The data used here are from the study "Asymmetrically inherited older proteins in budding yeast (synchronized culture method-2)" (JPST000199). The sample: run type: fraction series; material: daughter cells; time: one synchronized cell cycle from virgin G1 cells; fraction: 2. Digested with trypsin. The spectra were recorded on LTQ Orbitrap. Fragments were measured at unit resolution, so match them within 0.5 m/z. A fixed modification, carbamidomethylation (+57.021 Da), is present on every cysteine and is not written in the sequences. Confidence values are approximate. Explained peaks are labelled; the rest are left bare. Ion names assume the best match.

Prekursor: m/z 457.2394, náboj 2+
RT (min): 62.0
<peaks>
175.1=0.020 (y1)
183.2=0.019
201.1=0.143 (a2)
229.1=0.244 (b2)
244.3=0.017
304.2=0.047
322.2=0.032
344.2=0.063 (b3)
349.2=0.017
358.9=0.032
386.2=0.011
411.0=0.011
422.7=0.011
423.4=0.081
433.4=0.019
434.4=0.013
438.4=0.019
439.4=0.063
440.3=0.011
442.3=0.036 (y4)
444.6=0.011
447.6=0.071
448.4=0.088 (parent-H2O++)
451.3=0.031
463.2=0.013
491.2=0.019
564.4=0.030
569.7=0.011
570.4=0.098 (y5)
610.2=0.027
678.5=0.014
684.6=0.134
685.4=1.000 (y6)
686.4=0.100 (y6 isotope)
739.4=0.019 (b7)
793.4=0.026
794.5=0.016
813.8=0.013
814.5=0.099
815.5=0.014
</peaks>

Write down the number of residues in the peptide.
8 residues in total.

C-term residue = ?
That is arginine (R).

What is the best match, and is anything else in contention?
DIDQIPGR [85%]

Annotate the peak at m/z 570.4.
What appears at m/z 570.4 is y5, namely the last 5 residues (QIPGR), charge 1+.